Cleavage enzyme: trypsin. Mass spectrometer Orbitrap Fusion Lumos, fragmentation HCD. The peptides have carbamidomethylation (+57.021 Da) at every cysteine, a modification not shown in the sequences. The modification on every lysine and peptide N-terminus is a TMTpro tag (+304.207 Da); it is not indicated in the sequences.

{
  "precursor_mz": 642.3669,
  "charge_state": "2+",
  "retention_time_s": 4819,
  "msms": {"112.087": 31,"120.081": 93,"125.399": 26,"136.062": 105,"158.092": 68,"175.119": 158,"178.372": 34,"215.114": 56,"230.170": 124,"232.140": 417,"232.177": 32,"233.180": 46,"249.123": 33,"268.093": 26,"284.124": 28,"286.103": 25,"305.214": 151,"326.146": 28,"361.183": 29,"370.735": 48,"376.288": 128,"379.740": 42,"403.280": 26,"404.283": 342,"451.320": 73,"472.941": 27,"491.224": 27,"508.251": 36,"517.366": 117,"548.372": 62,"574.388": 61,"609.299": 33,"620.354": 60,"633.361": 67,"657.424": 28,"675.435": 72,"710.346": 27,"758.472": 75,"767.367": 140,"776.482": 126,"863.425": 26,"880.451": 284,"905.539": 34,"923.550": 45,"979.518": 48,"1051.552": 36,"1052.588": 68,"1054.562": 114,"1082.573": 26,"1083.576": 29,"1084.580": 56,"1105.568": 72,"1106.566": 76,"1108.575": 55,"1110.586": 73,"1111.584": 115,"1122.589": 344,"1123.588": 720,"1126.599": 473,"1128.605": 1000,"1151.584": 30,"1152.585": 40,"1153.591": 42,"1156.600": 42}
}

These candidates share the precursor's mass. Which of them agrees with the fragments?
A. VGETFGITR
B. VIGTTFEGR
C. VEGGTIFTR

The answer is B. Matched b and y fragment ions: 3 for A, 15 for B and 3 for C.

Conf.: 99%
Assigned peaks:
Imm-R-NH3: 112.087
Imm-F: 120.081
y1-NH3: 158.092
y1: 175.119
y2-NH3: 215.114
y2: 232.140
tag ion: 305.214
y3: 361.183
a1: 376.288
b1: 404.283
y4-NH3: 491.224
y4: 508.251
b2: 517.366
b3: 574.388
y5: 609.299
prec-H2O++: 633.361
b4-H2O: 657.424
b4: 675.435
y6: 710.346
b5-H2O: 758.472
y7: 767.367
b5: 776.482
y8-NH3: 863.425
y8: 880.451
b6-H2O: 905.539
b6: 923.550
b7: 1052.588